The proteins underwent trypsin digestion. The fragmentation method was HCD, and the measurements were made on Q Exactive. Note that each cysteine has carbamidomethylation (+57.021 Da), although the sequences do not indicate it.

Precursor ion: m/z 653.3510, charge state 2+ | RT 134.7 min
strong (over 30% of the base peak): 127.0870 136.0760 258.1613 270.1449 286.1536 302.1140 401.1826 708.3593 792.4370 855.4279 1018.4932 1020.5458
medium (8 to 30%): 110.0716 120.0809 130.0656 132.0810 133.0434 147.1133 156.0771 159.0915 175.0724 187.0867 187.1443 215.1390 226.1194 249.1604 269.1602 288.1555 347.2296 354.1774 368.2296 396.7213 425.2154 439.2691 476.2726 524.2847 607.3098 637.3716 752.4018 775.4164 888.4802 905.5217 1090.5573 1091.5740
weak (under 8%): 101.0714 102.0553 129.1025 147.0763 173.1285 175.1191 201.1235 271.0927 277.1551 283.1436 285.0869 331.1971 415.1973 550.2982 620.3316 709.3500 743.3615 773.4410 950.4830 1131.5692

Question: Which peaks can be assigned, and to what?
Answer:
- 101.0714: Q immonium
- 110.0716: H immonium
- 156.0771: y1
- 159.0915: W immonium
- 258.1613: a2
- 269.1602: y2
- 286.1536: b2
- 354.1774: internal-PQQ
- 368.2296: y3
- 396.7213: y7^2+
- 401.1826: b3
- 415.1973: internal-WDL
- 425.2154: internal-PQQA
- 439.2691: y4
- 524.2847: internal-PQQAV
- 550.2982: y5-NH3
- 637.3716: internal-PQQAVL
- 775.4164: y7-NH3
- 792.4370: y7
- 905.5217: y8
- 1020.5458: y9

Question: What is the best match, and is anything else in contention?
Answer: VWDLPQQAVLH
Reliability: 0.99

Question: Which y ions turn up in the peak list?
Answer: y1, y2, y3, y4, y7, y8 and y9.

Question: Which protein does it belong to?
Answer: Methylosome protein WDR77 (RCJMB04_6k8, Q5ZLD5, Gallus gallus), residues 168 to 178 (other genes whose proteins hold it: 1).

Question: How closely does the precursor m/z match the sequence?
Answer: Error -0.2 ppm vs. calculated m/z 653.3511.

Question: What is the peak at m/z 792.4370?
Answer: The peak at m/z 792.4370 is assigned to y7, which represents the last 7 residues (PQQAVLH), charge 1+.